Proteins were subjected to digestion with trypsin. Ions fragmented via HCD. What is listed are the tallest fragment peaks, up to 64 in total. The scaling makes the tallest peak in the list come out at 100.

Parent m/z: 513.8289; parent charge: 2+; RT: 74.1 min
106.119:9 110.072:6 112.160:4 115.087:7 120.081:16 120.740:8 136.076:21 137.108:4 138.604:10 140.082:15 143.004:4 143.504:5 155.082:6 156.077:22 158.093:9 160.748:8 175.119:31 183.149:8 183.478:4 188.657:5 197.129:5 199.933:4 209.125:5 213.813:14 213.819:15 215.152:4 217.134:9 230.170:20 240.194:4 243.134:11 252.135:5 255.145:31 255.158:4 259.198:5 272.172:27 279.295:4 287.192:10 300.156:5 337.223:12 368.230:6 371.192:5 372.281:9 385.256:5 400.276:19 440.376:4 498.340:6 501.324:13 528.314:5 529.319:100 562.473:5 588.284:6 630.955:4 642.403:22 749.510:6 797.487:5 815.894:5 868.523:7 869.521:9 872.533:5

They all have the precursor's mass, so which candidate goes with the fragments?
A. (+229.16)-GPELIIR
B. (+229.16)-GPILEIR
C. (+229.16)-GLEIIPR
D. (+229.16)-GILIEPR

C, which is (+229.16)-GLEIIPR. Series b and y, matched ions: 2 for A, 2 for B, 8 for C and 4 for D.

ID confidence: confident
Fragment annotation:
ion	m/z
y1-17	158.093
y1	175.119
intact tag	230.170
int LE	243.134
y2-17	255.145
a1	259.198
y2	272.172
b1	287.192
y3-17	368.230
a2	372.281
y3	385.256
b2	400.276
y4	498.340
a3	501.324
b3	529.319
b4	642.403